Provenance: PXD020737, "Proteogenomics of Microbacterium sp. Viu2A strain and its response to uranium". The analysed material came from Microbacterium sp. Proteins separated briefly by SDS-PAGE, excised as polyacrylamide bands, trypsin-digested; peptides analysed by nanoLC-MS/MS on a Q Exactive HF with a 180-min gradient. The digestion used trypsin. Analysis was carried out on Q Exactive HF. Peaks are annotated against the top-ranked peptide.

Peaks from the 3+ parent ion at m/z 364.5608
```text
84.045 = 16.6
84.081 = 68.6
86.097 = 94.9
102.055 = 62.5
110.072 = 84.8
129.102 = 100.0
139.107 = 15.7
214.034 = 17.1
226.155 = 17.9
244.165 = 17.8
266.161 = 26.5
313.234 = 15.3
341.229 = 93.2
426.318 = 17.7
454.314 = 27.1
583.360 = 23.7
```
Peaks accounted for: 244.165 = y2 | 341.229 = b3 | 454.314 = b4 | 583.360 = b5 | 129.102 = y1-H2O | 226.155 = y2-H2O | 313.234 = a3 | 426.318 = a4 | 266.161 = int(HK) | 84.045 = imm E-H2O | 84.081 = imm K-NH3 | 86.097 = imm L/I | 102.055 = imm E | 110.072 = imm H
First choice: RLAIEHKPK - medium, 75%; else RLALEHKPK - very low, 25%
The I/L forms fit the peaks equally well.
Neutral mass: 1090.661 Da